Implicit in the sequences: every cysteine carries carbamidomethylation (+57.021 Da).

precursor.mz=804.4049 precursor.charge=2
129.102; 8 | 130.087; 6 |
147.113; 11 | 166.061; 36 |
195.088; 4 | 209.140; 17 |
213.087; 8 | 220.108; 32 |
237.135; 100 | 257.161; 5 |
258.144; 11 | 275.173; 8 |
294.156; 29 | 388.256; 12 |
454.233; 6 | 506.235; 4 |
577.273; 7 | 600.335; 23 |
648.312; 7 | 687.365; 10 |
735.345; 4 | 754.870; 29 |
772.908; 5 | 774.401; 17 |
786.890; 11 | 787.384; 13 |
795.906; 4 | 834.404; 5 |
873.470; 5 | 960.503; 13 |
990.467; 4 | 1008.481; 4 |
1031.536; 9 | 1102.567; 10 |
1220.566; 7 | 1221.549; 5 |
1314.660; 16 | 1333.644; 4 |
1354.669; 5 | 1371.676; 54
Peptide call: VHGPDAASVSSPDLQK, 99%
Formula: C68H110N20O25 | Monoisotopic mass: 1606.7951 Da | Cleavages seen: 13 of 15 | Neutral mass: 1606.795 Da | Stretches of unproven order: P4-D5, P12-D13
Fragment matches:
* 129.102 = y1-H2O
* 130.087 = y1-NH3
* 147.113 = y1
* 195.088 = int HG
* 209.140 = a2
* 213.087 = int PD
* 237.135 = b2
* 257.161 = y2-H2O
* 258.144 = y2-NH3
* 275.173 = y2
* 294.156 = b3
* 388.256 = y3
* 454.233 = int PDLQ
* 506.235 = b5
* 577.273 = b6
* 600.335 = y5
* 648.312 = b7
* 687.365 = y6
* 735.345 = b8
* 754.870 = y15(2+)
* 774.401 = y7
* 834.404 = b9
* 873.470 = y8
* 960.503 = y9
* 990.467 = b11-H2O
* 1008.481 = b11
* 1031.536 = y10
* 1102.567 = y11
* 1220.566 = b13
* 1314.660 = y13
* 1333.644 = b14
* 1354.669 = y14-NH3
* 1371.676 = y14

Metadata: Derived from Frankia alni ACN14a. Sample details: strain: ACN14a. Proteins were cut into peptides with trypsin. Source instrument: Q Exactive.